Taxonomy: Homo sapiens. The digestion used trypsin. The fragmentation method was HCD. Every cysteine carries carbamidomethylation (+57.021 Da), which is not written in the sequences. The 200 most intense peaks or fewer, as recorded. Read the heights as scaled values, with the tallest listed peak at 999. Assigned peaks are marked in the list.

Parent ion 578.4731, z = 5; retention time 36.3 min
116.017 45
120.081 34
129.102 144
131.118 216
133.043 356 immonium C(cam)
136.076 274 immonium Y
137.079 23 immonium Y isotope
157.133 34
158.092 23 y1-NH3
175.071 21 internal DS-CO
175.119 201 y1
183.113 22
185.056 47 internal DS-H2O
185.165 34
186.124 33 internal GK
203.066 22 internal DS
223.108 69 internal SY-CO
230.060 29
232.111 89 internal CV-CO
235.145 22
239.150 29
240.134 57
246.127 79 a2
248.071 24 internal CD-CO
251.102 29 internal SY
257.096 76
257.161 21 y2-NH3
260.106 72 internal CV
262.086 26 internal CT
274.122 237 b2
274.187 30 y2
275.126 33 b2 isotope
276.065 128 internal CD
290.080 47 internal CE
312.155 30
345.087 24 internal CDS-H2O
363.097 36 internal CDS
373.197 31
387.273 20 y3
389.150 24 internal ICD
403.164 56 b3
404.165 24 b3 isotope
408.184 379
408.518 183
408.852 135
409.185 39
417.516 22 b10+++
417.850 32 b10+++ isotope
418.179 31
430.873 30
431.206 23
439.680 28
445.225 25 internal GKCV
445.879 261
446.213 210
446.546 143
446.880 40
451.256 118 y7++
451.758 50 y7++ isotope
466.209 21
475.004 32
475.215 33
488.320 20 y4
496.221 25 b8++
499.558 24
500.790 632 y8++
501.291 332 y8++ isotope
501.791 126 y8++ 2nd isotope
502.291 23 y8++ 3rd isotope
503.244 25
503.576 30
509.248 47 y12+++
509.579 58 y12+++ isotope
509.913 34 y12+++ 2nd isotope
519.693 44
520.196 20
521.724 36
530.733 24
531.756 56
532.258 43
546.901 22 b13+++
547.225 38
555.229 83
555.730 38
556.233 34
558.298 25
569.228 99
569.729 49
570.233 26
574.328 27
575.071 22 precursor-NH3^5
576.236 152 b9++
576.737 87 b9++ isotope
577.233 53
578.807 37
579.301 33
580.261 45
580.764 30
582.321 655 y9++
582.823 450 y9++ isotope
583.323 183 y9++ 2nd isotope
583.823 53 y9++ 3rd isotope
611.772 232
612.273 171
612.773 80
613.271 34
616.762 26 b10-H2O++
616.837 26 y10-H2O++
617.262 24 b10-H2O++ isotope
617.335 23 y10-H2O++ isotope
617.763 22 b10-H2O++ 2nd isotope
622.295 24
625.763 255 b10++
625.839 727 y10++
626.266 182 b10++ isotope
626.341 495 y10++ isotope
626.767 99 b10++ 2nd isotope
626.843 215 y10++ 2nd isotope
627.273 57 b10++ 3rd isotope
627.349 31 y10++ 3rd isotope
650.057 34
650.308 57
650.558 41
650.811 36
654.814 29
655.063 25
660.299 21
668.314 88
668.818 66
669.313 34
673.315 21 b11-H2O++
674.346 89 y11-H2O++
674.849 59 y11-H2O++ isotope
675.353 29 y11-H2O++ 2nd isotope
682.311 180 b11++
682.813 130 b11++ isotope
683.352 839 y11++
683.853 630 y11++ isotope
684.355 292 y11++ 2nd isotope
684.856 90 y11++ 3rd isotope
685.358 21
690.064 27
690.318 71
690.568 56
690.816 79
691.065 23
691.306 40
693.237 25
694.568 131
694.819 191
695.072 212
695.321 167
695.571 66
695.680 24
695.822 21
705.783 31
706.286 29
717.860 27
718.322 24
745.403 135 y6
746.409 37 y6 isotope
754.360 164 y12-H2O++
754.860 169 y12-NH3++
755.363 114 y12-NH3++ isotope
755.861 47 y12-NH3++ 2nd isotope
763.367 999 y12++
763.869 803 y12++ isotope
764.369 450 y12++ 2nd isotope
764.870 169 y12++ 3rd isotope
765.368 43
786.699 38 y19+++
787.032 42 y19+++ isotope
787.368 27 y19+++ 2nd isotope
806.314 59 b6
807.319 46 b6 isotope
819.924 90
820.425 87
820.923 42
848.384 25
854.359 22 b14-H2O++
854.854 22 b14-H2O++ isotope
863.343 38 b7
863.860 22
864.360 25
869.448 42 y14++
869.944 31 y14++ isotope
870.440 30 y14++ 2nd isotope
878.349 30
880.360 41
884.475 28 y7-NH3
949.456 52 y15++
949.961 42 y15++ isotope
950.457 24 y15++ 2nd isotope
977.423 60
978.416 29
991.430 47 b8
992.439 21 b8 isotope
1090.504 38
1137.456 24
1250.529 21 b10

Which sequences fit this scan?
LCEKCDGKCVICDSYVRPCTLVR
Confidence: 0.99

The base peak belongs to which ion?
m/z: 763.367 | Ion: y12++ | Description: the last 12 residues (CDSYVRPCTLVR), charge 2+

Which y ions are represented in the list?
y1, y2, y3, y4, y6, y7, y8, y9, y10, y11, y12, y14, y15 and y19.

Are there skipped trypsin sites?
2, located after K4 and K8.

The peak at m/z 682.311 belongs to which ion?
For m/z 682.311, the assignment is b11++: the first 11 residues (LCEKCDGKCVI), charge 2+.